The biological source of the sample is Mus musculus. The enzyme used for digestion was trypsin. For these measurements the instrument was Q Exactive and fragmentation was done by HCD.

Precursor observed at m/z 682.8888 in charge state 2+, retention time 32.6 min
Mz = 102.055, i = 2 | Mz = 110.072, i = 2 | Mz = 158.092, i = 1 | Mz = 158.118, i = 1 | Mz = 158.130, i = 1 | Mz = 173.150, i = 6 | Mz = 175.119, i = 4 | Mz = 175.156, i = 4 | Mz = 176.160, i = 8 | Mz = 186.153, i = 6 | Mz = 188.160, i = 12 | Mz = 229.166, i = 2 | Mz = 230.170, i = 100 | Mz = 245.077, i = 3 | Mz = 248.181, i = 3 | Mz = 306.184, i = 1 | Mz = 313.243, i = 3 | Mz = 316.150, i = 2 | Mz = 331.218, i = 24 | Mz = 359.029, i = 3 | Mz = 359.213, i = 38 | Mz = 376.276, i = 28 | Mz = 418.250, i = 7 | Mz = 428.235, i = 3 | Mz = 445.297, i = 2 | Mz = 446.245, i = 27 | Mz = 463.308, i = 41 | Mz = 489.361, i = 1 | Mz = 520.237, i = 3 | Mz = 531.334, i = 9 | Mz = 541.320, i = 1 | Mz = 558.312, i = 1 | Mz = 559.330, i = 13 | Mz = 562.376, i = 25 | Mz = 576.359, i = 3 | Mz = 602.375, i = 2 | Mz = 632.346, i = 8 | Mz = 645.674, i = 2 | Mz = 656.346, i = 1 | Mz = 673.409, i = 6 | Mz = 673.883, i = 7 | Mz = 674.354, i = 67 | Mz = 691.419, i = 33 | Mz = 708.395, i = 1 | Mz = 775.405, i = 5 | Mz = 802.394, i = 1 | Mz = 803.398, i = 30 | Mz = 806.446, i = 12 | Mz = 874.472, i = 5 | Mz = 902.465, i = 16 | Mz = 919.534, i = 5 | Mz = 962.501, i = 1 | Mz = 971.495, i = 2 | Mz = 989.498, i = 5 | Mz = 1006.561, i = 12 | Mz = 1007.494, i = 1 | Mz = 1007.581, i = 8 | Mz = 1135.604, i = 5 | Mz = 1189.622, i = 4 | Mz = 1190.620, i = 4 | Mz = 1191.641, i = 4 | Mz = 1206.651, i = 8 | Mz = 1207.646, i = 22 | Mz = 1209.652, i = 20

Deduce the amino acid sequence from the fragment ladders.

The uncharged mass of the precursor at m/z 682.8888 (2+) is 1363.763 Da.

y ladder, starting at 19.018 for water plus a proton, read from the C-terminus:
y1 376.276: +357.258 = K(+229.16)
y2 463.308: +87.032 = S
y3 562.376: +99.068 = V
y4 691.419: +129.043 = E
y5 806.446: +115.027 = D
y6 919.534: +113.088 = L/I
y7 1006.561: +87.027 = S
Step from the last y ion to MH+: 358.21 = E with the terminal +229.16

b series, N-terminal end first, starting from the mass of a proton (1.007):
b1 359.213: +358.206 = E with the terminal +229.16
b2 446.245: +87.032 = S
b3 559.330: +113.085 = L/I
b4 674.354: +115.024 = D
b5 803.398: +129.044 = E
b6 902.465: +99.067 = V
b7 989.498: +87.033 = S
From the last b ion to the whole peptide (MH+, less water): 357.26 = K(+229.16)

Match: [TMT6plex]-ESLDEVSK[TMT6plex], calculated mass 1363.760 Da. The masses do not tell L from I, so that choice is not read from the ladders.

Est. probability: 99%
Peak identities: 230.17 whole tag; 674.35 b4; 463.31 y2; 359.21 b1; 691.42 y4; 803.40 b5; 376.28 y1; 446.25 b2; 562.38 y3; 331.22 a1; 902.47 b6; 559.33 b3; 1006.56 y7; 806.45 y5; 531.33 a3; 418.25 a2; 673.88 prec-H2O²⁺; 673.41 y4-H2O; 989.50 b7; 775.41 a5; 919.53 y6; 874.47 a6; 428.24 b2-H2O; 245.08 internal DE; 102.06 imm E; 971.50 b7-H2O; 445.30 y2-H2O; 316.15 internal SLD; 541.32 b3-H2O; 656.35 b4-H2O